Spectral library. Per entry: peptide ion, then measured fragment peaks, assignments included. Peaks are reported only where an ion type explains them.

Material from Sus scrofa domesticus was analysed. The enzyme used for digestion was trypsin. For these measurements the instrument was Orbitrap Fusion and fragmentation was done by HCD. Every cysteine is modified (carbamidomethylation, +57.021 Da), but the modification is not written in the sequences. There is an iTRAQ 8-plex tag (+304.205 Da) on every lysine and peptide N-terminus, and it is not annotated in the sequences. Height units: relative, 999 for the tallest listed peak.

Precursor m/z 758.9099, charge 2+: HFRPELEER
110.072 81 immonium H
112.087 60 immonium R-NH3
158.093 87 y1-NH3
175.119 960 y1
227.103 71 internal PE
286.150 58 y2-H2O
304.162 999 y2
414.272 196 a1
442.268 351 b1
546.289 257 y4
561.337 64 a2
589.337 104 b2
607.331 91 b7(2+)
671.855 83 b8(2+)
728.407 139 b3-NH3
745.436 127 b3
749.902 123 parent-H2O(2+)
750.398 751 parent-NH3(2+)
755.359 62 y6-NH3
772.385 342 y6
911.458 68 y7-NH3
943.535 86 a5
954.501 55 b5-NH3
971.532 177 b5
1058.527 175 y8-NH3
1185.663 278 a7
1213.654 422 b7
1314.705 206 a8
1342.701 189 b8
Match confidence: near certain, 99%

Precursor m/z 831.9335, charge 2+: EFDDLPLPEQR
175.119 999 y1
303.178 522 y2
434.251 712 b1
512.247 447 y4-NH3
529.275 362 y4
581.319 257 b2
696.350 294 b3
739.410 496 y6
811.374 693 b4
852.497 869 y7
924.464 299 b5
967.531 378 y8
1229.619 282 y10
Match confidence: near certain, 99%

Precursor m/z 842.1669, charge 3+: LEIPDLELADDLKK
326.171 105 internal IPD
390.298 127 a1
418.292 591 b1
451.313 549 y1
455.214 166 internal EIPD
498.852 108 y3(2+)
519.341 125 a2
547.335 999 b2
556.363 92 y4(2+)
632.426 125 a3
660.420 564 b3
872.499 198 b5
883.614 58 y2
933.045 132 y11(2+)
985.582 78 b6
1114.625 109 b7
1297.781 58 y6
Match confidence: near certain, 99%

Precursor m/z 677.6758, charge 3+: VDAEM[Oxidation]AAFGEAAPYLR
136.076 321 immonium Y
175.119 596 y1
187.071 166 internal DA
205.098 117 internal FG
233.129 172 internal PY-CO
258.108 142 internal GEA
261.124 196 internal PY
277.085 284 internal EM[Oxidation]
348.124 147 internal AEM[Oxidation]
404.277 888 b1
463.150 193 internal DAEM[Oxidation]
519.304 783 b2
531.293 334 y4-NH3
548.319 580 y4
590.342 521 b3
619.358 369 y5
690.396 492 y6
719.383 999 b4
801.436 126 y7-H2O
802.428 231 b5-CH4SO
819.436 183 y7
866.418 348 b5
876.458 872 y8
937.458 251 b6
1008.492 267 b7
1023.527 554 y9
1094.567 135 y10
Match confidence: near certain, 99%

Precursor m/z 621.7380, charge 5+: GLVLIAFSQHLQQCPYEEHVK
110.072 308 immonium H
133.043 72 immonium C(cam)
136.076 164 immonium Y
191.118 91 internal AF-CO
199.181 121 internal LI-CO
219.113 59 internal AF
223.156 58 internal HL-CO
227.176 61 internal LI
249.099 85 internal EH-H2O
251.151 80 internal HL
267.108 60 internal EH
344.226 111 y3(2+)
353.156 69 internal SQH
362.230 501 b1
390.166 67 internal PYE
447.320 290 a2
451.314 687 y1
475.314 980 b2
546.389 150 a3
550.383 309 y2
574.383 999 b3
603.323 107 y7(2+)
687.462 610 b4
802.890 60 y10-NH3(2+)
816.486 66 y4
945.527 52 y5
1205.642 89 y7
Match confidence: near certain, 99%